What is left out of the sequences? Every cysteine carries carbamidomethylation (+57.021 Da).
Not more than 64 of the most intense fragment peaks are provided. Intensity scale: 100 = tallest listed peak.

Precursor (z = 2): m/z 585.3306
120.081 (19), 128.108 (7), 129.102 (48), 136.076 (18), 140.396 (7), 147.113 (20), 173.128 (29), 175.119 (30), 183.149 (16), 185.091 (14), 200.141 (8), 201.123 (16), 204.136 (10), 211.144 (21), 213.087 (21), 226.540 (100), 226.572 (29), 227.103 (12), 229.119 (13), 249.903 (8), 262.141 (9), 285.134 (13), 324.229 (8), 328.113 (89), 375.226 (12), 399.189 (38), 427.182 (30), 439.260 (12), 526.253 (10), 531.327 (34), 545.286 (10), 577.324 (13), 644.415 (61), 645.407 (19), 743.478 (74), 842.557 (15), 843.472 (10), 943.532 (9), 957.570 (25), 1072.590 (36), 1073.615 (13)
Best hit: PDDVVIVSAVR [confident]
Modified residues: none
Intensity explained: 48%
Bond coverage: 7 of 10
Neutral mass: 1168.647 Da
Order not fixed by the main ion series: V7-V10
Assigned peaks: 175.119 is y1, 185.091 is a2, 213.087 is b2, 328.113 is b3, 399.189 is a4, 427.182 is b4, 526.253 is b5, 531.327 is y5, 644.415 is y6, 743.478 is y7, 842.557 is y8, 957.570 is y9, 1072.590 is y10

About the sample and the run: The specimen is from Fomitopsis pinicola. The digest was prepared with trypsin. MS/MS acquired on Orbitrap Exploris 480.